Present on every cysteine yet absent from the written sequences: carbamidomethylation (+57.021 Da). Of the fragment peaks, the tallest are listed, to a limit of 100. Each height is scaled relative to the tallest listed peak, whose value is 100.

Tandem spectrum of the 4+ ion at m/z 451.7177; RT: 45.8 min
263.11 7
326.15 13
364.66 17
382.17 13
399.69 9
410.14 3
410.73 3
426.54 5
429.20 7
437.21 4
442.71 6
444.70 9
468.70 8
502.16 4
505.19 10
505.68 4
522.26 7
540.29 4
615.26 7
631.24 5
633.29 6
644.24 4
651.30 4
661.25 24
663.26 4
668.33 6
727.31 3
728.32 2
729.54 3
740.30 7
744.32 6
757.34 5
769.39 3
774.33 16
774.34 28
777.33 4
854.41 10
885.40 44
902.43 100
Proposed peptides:
1) KWNAAYQSGFEFNNK | 0.60
Observed mass: 1802.842 Da
Peaks accounted for: 326.15 -> y5^2; 399.69 -> y6^2; 522.26 -> y4; 633.29 -> y5-H2O; 651.30 -> y5

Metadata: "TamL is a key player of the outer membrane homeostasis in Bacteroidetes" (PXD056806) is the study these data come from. The sample was sourced from Flavobacterium johnsoniae. The sample: medium: CYE medium. The sample was digested using trypsin. Mass spectrometer used: timsTOF Pro.